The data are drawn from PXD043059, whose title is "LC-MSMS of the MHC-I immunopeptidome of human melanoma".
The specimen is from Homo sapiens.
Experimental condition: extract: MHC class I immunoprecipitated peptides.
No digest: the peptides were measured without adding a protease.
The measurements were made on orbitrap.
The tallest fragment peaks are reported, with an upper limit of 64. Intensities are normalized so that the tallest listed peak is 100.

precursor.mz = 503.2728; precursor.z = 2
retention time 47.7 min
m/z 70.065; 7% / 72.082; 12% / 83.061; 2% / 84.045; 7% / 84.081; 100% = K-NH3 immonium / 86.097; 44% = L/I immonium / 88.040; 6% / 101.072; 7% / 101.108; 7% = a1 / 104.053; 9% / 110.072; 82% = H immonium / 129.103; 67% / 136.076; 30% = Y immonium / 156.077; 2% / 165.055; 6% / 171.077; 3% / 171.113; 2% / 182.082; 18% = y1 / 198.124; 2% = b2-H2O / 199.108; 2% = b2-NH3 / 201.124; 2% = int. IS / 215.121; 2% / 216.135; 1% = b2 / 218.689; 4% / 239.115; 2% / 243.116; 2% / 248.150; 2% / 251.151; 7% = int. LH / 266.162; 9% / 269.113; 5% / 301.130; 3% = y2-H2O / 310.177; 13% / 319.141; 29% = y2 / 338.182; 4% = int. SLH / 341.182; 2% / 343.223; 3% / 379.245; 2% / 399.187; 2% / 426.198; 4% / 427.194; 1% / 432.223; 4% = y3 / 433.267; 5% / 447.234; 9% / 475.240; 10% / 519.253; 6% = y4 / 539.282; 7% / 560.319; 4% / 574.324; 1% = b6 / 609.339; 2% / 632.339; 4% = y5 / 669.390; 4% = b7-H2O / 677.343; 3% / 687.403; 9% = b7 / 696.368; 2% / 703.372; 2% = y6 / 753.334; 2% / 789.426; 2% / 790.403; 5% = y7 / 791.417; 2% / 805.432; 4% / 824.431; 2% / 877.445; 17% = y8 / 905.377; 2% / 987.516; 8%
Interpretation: KSSAISLHY
Confidence: 0.99
PTMs: none | Chemical formula: C45H72N12O14 | Theoretical neutral mass: 1004.5291 Da | Error: +1.9 ppm | Matched intensity: 61% | Bond coverage: 8 of 8 | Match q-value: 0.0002 | Source protein: Elongation factor-like GTPase 1 (EFL1, Q7Z2Z2) | Residues: 71-79 | Taxon: Homo sapiens | Precursor neutral mass: 1004.531 Da | Residues whose order the peaks leave open: none